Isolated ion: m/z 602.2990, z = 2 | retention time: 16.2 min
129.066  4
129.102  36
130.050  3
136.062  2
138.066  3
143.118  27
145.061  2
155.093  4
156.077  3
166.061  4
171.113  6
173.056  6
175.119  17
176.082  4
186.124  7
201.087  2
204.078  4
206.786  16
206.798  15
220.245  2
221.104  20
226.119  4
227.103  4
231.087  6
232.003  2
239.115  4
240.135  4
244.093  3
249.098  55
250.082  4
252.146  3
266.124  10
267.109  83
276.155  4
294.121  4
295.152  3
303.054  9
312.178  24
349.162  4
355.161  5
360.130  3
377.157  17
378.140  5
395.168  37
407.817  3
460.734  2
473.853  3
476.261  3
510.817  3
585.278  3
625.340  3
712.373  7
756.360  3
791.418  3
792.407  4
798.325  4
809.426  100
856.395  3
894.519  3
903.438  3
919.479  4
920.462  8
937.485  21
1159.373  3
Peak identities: 175.119 y1, 226.119 int(QP), 239.115 a2, 249.098 b2-18, 266.124 int(HQ), 267.109 b2, 295.152 y2-17, 312.178 y2, 377.157 b3-18, 378.140 b3-17, 395.168 b3, 460.734 y8-17(2+), 625.340 y5, 712.373 y6, 791.418 y7-18, 792.407 y7-17, 809.426 y7, 919.479 y8-18, 920.462 y8-17, 937.485 y8
Candidate sequences:
  EHQPSALEHR 99%
Modified residues: none | Elemental formula: C50H78N18O17 | Theoretical neutral mass: 1202.5792 Da | Precursor error: +3.5 ppm | Cleavages seen: 6 of 9 | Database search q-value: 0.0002 | Cleavage: one end was not made by the enzyme

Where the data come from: Sample species: Homo sapiens. The sample: material: organoid conditioned medium; treatment: forskolin; dose: 10 µM; time: 24 h secretion after 5 days differentiation; extract: 10 kDa filtrate, endogenous peptides. Digestion of the proteins employed trypsin. Instrument = Q Exactive HF; fragmentation = HCD.